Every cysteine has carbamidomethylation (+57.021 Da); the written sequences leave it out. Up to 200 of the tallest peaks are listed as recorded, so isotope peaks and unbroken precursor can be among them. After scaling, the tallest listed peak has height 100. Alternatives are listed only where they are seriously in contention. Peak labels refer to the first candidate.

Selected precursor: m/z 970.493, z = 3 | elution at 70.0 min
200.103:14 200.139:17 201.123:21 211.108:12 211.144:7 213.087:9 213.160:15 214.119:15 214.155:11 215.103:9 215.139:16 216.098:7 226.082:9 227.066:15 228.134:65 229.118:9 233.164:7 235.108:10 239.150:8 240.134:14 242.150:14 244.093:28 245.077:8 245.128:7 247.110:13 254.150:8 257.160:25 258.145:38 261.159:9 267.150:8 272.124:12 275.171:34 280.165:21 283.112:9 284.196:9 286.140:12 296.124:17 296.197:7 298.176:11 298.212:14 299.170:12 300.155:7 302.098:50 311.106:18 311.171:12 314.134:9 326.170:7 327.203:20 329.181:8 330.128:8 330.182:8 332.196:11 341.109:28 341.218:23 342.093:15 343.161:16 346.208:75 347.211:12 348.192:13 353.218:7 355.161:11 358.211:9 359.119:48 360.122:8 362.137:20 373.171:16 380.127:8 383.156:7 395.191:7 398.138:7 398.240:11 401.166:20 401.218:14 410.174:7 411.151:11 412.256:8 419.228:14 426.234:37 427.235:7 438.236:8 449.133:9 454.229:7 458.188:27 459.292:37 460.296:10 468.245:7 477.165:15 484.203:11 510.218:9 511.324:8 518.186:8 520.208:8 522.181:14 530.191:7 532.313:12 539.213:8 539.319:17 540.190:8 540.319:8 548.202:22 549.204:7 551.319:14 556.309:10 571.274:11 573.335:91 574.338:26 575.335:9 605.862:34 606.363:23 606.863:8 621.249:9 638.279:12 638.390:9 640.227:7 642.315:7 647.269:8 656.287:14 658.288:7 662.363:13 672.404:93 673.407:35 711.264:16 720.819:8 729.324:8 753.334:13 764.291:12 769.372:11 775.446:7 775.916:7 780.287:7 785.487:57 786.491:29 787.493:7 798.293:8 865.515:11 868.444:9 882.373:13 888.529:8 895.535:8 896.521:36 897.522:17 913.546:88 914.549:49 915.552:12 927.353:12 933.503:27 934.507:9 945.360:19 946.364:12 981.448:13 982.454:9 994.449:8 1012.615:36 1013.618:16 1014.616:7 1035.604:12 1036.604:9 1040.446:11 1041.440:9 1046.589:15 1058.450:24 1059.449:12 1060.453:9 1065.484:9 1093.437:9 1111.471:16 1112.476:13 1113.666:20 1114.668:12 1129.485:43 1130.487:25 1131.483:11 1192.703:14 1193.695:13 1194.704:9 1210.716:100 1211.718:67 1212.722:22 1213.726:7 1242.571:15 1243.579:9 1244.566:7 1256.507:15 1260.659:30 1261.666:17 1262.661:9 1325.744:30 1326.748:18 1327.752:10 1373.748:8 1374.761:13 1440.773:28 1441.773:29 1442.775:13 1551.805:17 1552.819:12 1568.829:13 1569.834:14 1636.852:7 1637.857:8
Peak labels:
y2 +QK: 275.17
y3 +A: 346.21
y4 +L: 459.29
y5 +N: 573.34
y6 +V: 672.40
y7 +I: 785.49
y8 +Q: 913.55
y9 +V: 1012.62
y10 +T: 1113.67
y11 +P: 1210.72
y11++: 605.86
y12 +D: 1325.74
y13 +D: 1440.77
y14 +Q: 1568.83
b3 +ADD: 302.10
b4 +V: 401.17
b5 +M(ox): 548.20
b6 +Y: 711.26
b7 +S: 798.29
b8 +F: 945.36
b9 +L: 1058.45
b10 +A: 1129.49
b11 +L: 1242.57
y2-H2O: 257.16
y2-NH3: 258.15
y3-NH3: 329.18
y5-NH3: 556.31
y8-NH3: 896.52
y11-H2O: 1192.70
y14-NH3: 1551.81
y14-H2O++: 775.92
b4-H2O: 383.16
b5-CH4SO: 484.20
b5-H2O: 530.19
b6-CH4SO: 647.27
b7-H2O: 780.29
b8-H2O: 927.35
b9-CH4SO: 994.45
b9-H2O: 1040.45
b10-CH4SO: 1065.48
b10-H2O: 1111.47
a4: 373.17
a5: 520.21
internal-AQ: 200.10
internal-VQ-CO: 200.14
internal-TV: 201.12
internal-DP: 213.09
internal-LV: 213.16
internal-VN: 214.12
internal-QI-CO: 214.16
internal-DV: 215.10
internal-QD-CO: 216.10
internal-VQ: 228.13
internal-FL-CO: 233.16
internal-SF: 235.11
internal-QI: 242.15
internal-QD: 244.09
internal-VM(ox): 247.11
internal-FL: 261.16
internal-PTV-H2O: 280.17
internal-M(ox)Y-CO: 283.11
internal-ALV: 284.20
internal-DPT-H2O: 296.12
internal-PTV: 298.18
internal-LAL: 298.21
internal-NLA: 299.17
internal-M(ox)Y: 311.11
internal-DPT: 314.13
internal-IVN: 327.20
internal-DDV: 330.13
internal-SFL-H2O: 330.18
internal-FLA: 332.20
internal-LVQ: 341.22
internal-VQD: 343.16
internal-SFL: 348.19
internal-QDD: 359.12
internal-DVM(ox): 362.14
internal-M(ox)YS-H2O: 380.13
internal-M(ox)YS: 398.14
internal-VNLA: 398.24
internal-VM(ox)Y: 410.17
internal-ALVQ: 412.26
internal-SFLA: 419.23
internal-PTVQ: 426.23
internal-VQDD: 458.19
internal-DDVM(ox): 477.17
internal-PTVQI: 539.32
internal-PTVQIV: 638.39
y3 isotope: 347.21
internal-QDD isotope: 360.12
internal-PTVQ isotope: 427.24
y4 isotope: 460.30
internal-PTVQI isotope: 540.32
b5 isotope: 549.20
y5 isotope: 574.34
y11++ isotope: 606.36
y11++ 2nd isotope: 606.86
y6 isotope: 673.41
y7 isotope: 786.49
y7 2nd isotope: 787.49
y8-NH3 isotope: 897.52
y8 isotope: 914.55
y8 2nd isotope: 915.55
b8 isotope: 946.36
y9 isotope: 1013.62
y9 2nd isotope: 1014.62
b9-H2O isotope: 1041.44
b9 isotope: 1059.45
b9 2nd isotope: 1060.45
b10-H2O isotope: 1112.48
y10 isotope: 1114.67
b10 isotope: 1130.49
b10 2nd isotope: 1131.48
y11 isotope: 1211.72
y11 2nd isotope: 1212.72
y11 3rd isotope: 1213.73
b11 isotope: 1243.58
y12 isotope: 1326.75
y12 2nd isotope: 1327.75
y13 isotope: 1441.77
y13 2nd isotope: 1442.78
y14-NH3 isotope: 1552.82
y14 isotope: 1569.83
Leading candidate: ADDVM(ox)YSFLALVQDDPTVQIVNLAQK (high)
Theoretical neutral mass: 2908.4528 Da; Matched intensity: 75%; Bond coverage: 22 of 25; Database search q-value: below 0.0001; Taxon: Aliivibrio salmonicida; Residues whose order the peaks leave open: A1-D3, Q25-K26

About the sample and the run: Sample source (organism): Aliivibrio salmonicida LFI1238. Sample conditions: strain: LFI1238; medium: minimal medium with 1% beta-chitin as sole carbon source; time: mid-exponential phase. Digestion of the proteins employed trypsin. Mass spectrometer Q Exactive, fragmentation HCD.